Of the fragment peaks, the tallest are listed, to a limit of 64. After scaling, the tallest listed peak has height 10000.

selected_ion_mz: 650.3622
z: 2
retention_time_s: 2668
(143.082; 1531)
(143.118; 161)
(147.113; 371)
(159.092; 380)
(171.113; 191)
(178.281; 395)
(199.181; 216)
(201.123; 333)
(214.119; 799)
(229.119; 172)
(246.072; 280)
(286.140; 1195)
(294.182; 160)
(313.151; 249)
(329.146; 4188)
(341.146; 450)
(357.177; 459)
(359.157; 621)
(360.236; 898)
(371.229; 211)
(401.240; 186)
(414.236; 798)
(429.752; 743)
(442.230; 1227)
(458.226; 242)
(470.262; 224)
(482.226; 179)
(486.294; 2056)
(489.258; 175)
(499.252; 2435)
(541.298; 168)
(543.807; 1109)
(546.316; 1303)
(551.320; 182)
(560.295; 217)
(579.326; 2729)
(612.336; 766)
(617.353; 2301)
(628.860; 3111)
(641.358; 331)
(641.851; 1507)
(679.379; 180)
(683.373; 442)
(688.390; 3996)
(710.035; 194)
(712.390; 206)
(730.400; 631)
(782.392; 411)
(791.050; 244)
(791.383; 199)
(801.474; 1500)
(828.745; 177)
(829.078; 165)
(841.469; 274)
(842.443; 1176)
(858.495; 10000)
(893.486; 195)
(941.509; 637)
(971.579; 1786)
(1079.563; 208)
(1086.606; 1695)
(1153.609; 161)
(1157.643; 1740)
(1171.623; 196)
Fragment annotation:
- 147.11: y_1+
- 360.24: y_3+
- 546.32: y_4+
- 617.35: y_5+
- 688.39: y_6+
- 801.47: y_7+
- 401.24: y_7++
- 858.50: y_8+
- 429.75: y_8++
- 971.58: y_9+
- 486.29: y_9++
- 1086.61: y_10+
- 543.81: y_10++
- 1157.64: y_11+
- 579.33: y_11++
- 143.08: b_1+
- 214.12: b_2+
- 329.15: b_3+
- 442.23: b_4+
- 499.25: b_5+
- 612.34: b_6+
- 683.37: b_7+
- 1153.61: b_11+
- 841.47: y_8-NH3+
- 414.24: a_4+
- 641.36: precursor-H2O++
- 641.85: precursor-NH3++
- 143.12: IG-CO internal
- 171.11: IG internal
- 201.12: DI-CO internal
- 229.12: DI internal
- 286.14: DIG internal
- 357.18: ADIG internal
- 159.09: imm. W
Interpretation: [+43.0058]-VADIGLAAWGRK
Posterior probability: 90%
PTMs: carbamylation on the N-terminus | Molecular formula: C58H94N18O16 | Precursor error: +0.3 ppm | Explained intensity: 81% | Bond coverage: 10 of 11 | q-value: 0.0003

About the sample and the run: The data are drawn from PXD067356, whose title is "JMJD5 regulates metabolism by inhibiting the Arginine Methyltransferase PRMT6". The study covers Homo sapiens and Mus musculus. Sample details: genotype: JMJD5 wild type. Proteolysis was carried out with trypsin. Note that the data were acquired on Orbitrap Fusion Lumos with HCD fragmentation.